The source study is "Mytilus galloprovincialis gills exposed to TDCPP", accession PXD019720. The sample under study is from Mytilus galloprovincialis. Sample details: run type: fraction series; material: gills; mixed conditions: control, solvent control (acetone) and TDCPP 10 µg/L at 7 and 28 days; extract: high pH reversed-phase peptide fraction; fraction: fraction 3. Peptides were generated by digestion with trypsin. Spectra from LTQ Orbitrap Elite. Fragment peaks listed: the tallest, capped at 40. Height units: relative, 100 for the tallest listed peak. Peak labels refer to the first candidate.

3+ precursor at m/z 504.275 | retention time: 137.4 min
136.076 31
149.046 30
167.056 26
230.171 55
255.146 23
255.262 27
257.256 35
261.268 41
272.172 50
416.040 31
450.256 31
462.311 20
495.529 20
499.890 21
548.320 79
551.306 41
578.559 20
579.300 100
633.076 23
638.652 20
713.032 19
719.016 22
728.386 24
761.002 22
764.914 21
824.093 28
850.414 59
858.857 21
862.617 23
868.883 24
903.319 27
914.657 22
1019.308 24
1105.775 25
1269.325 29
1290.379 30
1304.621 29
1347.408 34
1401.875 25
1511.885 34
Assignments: 579.300 b3 | 548.320 y4 | 850.414 b6 | 230.171 whole tag | 272.172 y2 | 551.306 a3 | 450.256 b2 | 136.076 Y immonium | 255.146 y2-NH3
Best hit: (+229.16)-YGEVGDIYIPR - 0.95
PTMs: a TMT 6/10/11-plex tag on the N-terminus
Intensity explained: 37%
Precursor neutral mass: 1509.803 Da
Residues whose order the peaks leave open: Y1-G2, V4-D6, Y8-I9, P10-R11